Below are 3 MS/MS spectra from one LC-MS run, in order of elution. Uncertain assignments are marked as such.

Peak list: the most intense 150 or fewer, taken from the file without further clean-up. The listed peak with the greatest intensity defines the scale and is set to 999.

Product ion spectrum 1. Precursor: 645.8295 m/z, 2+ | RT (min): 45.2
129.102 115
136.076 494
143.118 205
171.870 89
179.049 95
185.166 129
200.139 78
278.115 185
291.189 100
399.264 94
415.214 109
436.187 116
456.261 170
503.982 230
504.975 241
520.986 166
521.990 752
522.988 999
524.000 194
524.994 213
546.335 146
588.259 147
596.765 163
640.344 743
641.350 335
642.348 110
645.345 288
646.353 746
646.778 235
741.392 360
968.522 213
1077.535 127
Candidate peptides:
  TGYNLTPSPSPR picked at isotope +1 (confidence 0.90)
PTMs: none
Cleavages seen: 5 of 11
Peak assignments: 456.26 y4, 640.34 y6, 741.39 y7, 968.52 y9, 436.19 b4, 136.08 Y immonium, 641.35 y6 13C, 642.35 y6 13C2

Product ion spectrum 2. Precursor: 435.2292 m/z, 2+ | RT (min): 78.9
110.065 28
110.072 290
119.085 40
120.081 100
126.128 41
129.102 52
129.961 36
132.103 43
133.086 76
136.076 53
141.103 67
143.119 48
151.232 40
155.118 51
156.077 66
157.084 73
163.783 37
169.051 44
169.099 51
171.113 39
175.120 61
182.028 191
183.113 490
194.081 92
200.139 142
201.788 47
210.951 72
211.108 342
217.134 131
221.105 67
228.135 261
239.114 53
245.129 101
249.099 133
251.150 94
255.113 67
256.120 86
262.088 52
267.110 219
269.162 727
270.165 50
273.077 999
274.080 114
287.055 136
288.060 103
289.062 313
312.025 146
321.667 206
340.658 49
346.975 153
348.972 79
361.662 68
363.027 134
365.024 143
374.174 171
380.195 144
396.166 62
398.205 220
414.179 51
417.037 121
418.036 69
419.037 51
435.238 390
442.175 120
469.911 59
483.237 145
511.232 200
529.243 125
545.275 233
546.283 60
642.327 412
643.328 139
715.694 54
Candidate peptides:
  LNPFEHL (confidence 0.98)
PTMs: none
Precursor mass error: -0.5 ppm
Cleavages seen: 5 of 6
From protein: Chaperone DnaJ-domain superfamily protein (At5g22080, Q9C580)
Peak assignments: 132.10 y1, 269.16 y2, 398.21 y3, 545.28 y4, 642.33 y5, 321.67 y5^2, 228.14 b2, 251.15 y2-18, 380.20 y3-18, 211.11 b2-17, 200.14 a2, 374.17 PFE internal, 396.17 FEH-18 internal, 414.18 FEH internal, 511.23 PFEH internal, 110.07 H immonium, 120.08 F immonium, 270.17 y2 13C, 546.28 y4 13C, 643.33 y5 13C

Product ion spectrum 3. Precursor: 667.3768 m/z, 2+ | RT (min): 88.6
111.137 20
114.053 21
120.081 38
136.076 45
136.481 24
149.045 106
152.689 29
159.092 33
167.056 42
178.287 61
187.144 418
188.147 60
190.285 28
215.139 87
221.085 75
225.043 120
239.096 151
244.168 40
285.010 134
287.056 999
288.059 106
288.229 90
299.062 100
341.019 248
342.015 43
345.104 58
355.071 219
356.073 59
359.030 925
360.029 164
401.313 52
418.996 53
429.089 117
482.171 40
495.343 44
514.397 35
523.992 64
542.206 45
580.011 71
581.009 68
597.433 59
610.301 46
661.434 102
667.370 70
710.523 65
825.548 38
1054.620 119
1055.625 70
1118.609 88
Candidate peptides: no reliable match

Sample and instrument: Derived from Arabidopsis thaliana. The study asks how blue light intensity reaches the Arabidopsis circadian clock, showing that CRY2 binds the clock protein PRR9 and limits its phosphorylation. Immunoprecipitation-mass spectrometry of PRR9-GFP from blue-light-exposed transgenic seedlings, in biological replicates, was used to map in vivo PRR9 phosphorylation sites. Enzyme used for proteolysis: trypsin. Fragmentation by HCD; spectra measured on Orbitrap Fusion Lumos.